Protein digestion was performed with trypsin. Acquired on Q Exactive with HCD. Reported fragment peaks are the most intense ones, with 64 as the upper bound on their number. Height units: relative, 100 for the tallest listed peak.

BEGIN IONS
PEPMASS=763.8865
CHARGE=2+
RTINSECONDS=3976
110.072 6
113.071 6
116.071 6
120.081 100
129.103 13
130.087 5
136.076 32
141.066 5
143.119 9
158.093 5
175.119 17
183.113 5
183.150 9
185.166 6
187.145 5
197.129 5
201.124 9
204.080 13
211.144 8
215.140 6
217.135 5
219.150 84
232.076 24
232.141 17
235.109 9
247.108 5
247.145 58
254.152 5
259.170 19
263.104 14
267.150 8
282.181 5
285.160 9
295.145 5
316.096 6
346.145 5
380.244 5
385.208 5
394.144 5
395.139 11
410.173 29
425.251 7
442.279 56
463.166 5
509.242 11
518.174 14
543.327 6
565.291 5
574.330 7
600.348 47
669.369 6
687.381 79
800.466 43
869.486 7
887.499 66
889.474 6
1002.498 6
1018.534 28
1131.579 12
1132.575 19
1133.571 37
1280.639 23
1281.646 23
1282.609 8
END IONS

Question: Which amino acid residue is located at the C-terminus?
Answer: Residue: arginine (R).

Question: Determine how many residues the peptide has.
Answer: It has 14 residues.

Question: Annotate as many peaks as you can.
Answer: 175.119 -> y1 +R; 232.141 -> y2 +G; 442.279 -> y4 +PI; 543.327 -> y5 +T; 600.348 -> y6 +G; 687.381 -> y7 +S; 800.466 -> y8 +L; 887.499 -> y9 +S; 1018.534 -> y10 +M; 1133.571 -> y11 +D; 1280.639 -> y12 +F; 247.145 -> b2 +VF; 509.242 -> b4 +FD; 158.093 -> y1-NH3; 425.251 -> y4-NH3; 669.369 -> y7-H2O; 869.486 -> y9-H2O; 219.150 -> a2; 183.113 -> internal SL-H2O; 183.150 -> internal PI-CO; 201.124 -> internal SL; 211.144 -> internal PI; 235.109 -> internal FD-CO; 263.104 -> internal FD; 267.150 -> internal FF-CO; 295.145 -> internal FF; 394.144 -> internal FDM; 410.173 -> internal FFD; 120.081 -> Imm-F; 1281.646 -> y12 13C

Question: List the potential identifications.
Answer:
1. VFFDMSLSGTPIGR | 99%

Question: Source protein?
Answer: Peptidyl-prolyl cis-trans isomerase CYP18-4 (CYP18-4, Q42406, Arabidopsis thaliana), residues 6 to 19.

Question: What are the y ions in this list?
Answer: y1, y2, y4, y5, y6, y7, y8, y9, y10, y11 and y12.